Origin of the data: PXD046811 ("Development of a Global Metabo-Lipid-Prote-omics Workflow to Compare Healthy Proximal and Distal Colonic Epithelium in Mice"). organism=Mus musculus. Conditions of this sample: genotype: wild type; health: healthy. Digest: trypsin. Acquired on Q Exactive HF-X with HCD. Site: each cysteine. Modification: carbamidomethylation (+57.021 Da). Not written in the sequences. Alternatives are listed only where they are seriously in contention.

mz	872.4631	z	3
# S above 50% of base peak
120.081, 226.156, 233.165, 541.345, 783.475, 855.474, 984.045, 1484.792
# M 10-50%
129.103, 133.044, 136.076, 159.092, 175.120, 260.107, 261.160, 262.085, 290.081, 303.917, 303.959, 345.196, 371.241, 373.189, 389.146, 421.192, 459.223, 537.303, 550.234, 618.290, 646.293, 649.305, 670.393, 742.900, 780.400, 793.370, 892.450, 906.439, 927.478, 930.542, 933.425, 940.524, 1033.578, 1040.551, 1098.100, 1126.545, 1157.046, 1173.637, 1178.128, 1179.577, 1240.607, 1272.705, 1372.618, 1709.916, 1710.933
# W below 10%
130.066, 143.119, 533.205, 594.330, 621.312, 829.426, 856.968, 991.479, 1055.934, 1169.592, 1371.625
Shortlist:
- FICEVSGIPKPDVGWFLEGIPVR (0.99)
PTMs: only the fixed ones
Elemental formula: C123H187N29O32S
Share of listed intensity explained: 69%
Bond coverage: 15 of 22
Order not fixed by the main ion series: F1-I2, G7-I8, P9-K10, P11-D12, G14-W15, G19-I20, P21-V22
Assigned peaks:
175.120 y1
371.241 y3
541.345 y5
670.393 y6
783.475 y7
930.542 y8
1173.637 y10
1272.705 y11
1484.792 y13
742.900 y13++
855.474 y15++
940.524 y17++
984.045 y18++
1033.578 y19++
1098.100 y20++
261.160 b2
421.192 b3
550.234 b4
649.305 b5
906.439 b8
1169.592 y21-NH3++
233.165 a2
621.312 a5
226.156 internal PK
262.085 internal CE-CO
290.081 internal CE
537.303 internal PKPDV
594.330 internal PKPDVG
120.081 immonium F
133.044 immonium C(cam)
159.092 immonium W